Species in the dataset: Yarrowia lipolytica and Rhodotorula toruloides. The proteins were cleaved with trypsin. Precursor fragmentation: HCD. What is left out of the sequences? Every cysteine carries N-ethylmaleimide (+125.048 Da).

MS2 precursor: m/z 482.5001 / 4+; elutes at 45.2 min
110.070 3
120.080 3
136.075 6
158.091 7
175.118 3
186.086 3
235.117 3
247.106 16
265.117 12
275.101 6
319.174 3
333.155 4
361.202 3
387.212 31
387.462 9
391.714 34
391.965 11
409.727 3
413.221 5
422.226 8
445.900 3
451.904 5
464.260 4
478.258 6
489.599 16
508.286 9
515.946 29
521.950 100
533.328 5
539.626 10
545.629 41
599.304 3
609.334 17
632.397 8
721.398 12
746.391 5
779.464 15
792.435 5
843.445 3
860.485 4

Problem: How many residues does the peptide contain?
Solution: Its length is 17 residues.

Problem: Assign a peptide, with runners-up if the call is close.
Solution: EYAPLRPEGAPHTSVFR
Estimated probability: 99%
Could also be: nothing close

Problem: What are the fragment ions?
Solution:
110.070  Imm-H
120.080  Imm-F
136.075  Imm-Y
158.091  y1-NH3
175.118  y1
235.117  internal-PH
265.117  a2
275.101  b2-H2O
391.714  y14++++
391.965  y14++++ isotope
413.221  y7-H2O++
422.226  y7++
451.904  y12+++
489.599  y13+++
508.286  y4
521.950  y14+++
545.629  y15+++
599.304  y11++
609.334  y5
746.391  y6
843.445  y7
Likely also present: NAFVTTLAK (2+, m/z 482.78): b2 186.086, b3 333.155, y5 533.328, y6 632.397, y7 779.464